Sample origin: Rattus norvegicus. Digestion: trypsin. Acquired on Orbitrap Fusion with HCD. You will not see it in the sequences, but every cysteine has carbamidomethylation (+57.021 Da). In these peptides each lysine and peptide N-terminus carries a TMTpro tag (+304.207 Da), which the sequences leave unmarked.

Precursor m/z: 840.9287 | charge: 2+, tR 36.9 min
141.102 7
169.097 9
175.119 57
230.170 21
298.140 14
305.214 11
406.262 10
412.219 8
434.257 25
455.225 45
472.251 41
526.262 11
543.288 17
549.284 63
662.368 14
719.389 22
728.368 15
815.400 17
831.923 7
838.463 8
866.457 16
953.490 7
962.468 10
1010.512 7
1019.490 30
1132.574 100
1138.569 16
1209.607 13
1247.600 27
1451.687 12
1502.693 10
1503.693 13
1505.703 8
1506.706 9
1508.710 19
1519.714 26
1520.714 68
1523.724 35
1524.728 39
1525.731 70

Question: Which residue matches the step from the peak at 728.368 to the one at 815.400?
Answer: The difference is 87.032, which corresponds to serine (S), residue mass 87.032.

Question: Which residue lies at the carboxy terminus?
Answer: Arginine, symbol R.

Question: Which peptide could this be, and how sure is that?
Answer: EDLGFSGQAPAER
How sure: almost certain

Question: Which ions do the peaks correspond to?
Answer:
ion	m/z
y1	175.119
y4	472.251
y5	543.288
y7	728.368
y8	815.400
y9	962.468
y10	1019.490
y11	1132.574
y12	1247.600
b1	434.257
b2	549.284
b3	662.368
b4	719.389
b5	866.457
b6	953.490
b7	1010.512
b8	1138.569
b9	1209.607
y4-NH3	455.225
y5-NH3	526.262
a1	406.262
a5	838.463
prec-H2O^2+	831.923
internal-AP-CO	141.102
internal-AP	169.097
internal-PAE	298.140
intact tag	305.214

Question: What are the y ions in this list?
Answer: y1, y4, y5, y7, y8, y9, y10, y11 and y12.